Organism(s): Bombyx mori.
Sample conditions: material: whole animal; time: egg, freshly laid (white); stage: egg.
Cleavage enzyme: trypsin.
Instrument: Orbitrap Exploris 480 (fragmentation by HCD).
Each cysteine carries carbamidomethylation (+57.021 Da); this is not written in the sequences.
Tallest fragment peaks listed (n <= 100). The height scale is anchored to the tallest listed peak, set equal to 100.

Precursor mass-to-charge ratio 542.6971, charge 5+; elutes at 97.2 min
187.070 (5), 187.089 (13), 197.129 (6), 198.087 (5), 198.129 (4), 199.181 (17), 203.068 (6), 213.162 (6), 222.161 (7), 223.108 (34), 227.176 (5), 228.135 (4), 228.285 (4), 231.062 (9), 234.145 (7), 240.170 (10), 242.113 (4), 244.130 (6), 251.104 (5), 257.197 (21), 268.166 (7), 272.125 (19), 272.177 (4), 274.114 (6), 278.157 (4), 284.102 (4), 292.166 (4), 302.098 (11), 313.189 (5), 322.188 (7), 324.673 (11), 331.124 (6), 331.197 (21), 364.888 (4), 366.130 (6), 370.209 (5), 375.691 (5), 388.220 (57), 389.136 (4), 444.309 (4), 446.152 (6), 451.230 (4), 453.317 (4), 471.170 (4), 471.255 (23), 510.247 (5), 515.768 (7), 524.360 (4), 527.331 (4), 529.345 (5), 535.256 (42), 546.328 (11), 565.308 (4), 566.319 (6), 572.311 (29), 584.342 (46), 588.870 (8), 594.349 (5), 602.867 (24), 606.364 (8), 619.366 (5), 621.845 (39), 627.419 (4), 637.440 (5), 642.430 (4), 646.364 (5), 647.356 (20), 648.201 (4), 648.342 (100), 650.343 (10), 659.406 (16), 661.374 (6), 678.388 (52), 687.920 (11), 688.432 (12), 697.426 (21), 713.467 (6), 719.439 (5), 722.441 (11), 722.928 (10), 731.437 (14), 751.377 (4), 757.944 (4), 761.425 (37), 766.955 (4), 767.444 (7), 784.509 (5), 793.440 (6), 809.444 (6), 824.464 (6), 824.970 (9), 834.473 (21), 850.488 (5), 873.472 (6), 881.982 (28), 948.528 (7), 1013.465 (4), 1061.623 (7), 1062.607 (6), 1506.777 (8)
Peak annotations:
m/z 234.145: y2
m/z 331.197: y3
m/z 388.220: y4
m/z 535.256: y5
m/z 648.342: y6
m/z 324.673: y6^2
m/z 761.425: y7
m/z 257.197: b2
m/z 453.317: b4
m/z 524.360: b5
m/z 637.440: b6
m/z 546.328: b10^2
m/z 602.867: b11^2
m/z 659.406: b12^2
m/z 687.920: b13^2
m/z 731.437: b14^2
m/z 766.955: b15^2
m/z 824.464: b16^2
m/z 881.982: b17^2
m/z 650.343: b18^3
m/z 313.189: y3-18
m/z 370.209: y4-18
m/z 471.255: y5-64
m/z 584.342: y6-64
m/z 697.426: y7-64
m/z 240.170: b2-17
m/z 594.349: b11-17^2
m/z 722.928: b14-17^2
m/z 757.944: b15-18^2
m/z 873.472: b17-17^2
m/z 187.070: int. AD
m/z 197.129: int. PV
m/z 199.181: int. LL-28
m/z 203.068: int. DD-28
m/z 227.176: int. LL
m/z 231.062: int. DD
m/z 242.113: int. GPS
m/z 268.166: int. PVA
m/z 302.098: int. ADD
m/z 331.124: int. GSAD
m/z 824.970: b16^2 isotope
Call: KKPVALLM(+15.99)HGLLGSADDWLLM(+15.99)GPSK, probability 0.99
Chemical formula: C122H201N31O34S2; Theoretical neutral mass: 2708.4394 Da; Explained intensity: 56%; Bond coverage: 18 of 24; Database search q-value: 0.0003; From protein: Egg-specific protein (693022, Q17219); Residues: 232-256; Precursor neutral mass: 2708.449 Da